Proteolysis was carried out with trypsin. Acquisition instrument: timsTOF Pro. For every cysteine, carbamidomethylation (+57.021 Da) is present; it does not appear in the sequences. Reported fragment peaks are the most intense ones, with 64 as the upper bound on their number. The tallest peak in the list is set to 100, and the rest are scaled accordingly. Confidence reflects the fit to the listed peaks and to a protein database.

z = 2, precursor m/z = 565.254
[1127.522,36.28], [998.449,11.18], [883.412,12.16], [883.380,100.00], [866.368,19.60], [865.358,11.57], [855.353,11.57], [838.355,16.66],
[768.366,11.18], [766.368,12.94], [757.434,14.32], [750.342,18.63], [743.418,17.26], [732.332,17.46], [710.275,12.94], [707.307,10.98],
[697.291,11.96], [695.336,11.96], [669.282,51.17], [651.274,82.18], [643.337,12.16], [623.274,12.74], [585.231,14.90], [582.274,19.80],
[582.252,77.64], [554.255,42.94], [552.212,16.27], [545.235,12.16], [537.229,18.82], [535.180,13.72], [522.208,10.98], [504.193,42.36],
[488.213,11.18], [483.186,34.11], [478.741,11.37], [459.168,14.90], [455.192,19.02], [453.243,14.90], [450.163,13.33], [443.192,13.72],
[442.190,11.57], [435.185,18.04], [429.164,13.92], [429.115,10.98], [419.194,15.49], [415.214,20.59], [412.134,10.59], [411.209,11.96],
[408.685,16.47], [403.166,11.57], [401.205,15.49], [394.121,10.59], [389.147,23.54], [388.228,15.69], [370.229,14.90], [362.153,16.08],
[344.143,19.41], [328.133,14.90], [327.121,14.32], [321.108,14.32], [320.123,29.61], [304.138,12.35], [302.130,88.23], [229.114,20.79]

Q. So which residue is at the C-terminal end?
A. Aspartate, symbol D.

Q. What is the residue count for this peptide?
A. 10 residues in total.

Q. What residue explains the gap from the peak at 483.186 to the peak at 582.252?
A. Spacing 99.066 -> valine (V), residue mass 99.068.

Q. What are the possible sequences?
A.
- FGDYVSVDLD, probability 99%

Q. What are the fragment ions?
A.
320.123 b(3)
344.143 y(3)-H2O
362.153 y(3)
415.214 internal SVDL
435.185 internal GDYV
455.192 a(4)
483.186 b(4)
554.255 a(5)
582.252 b(5)
651.274 b(6)-H2O
669.282 b(6)
750.342 b(7)-H2O
768.366 b(7)
865.358 b(8)-H2O
883.380 b(8)

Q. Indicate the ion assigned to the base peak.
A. That peak, m/z 883.380, is b(8): the first 8 residues (FGDYVSVD), charge 1+.

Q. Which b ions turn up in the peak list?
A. b3, b4, b5, b6, b7 and b8.

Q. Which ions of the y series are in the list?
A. y3.

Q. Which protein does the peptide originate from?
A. TonB-dependent receptor (CCNA_01859, A0A0H3C8C8), residues 617 to 626.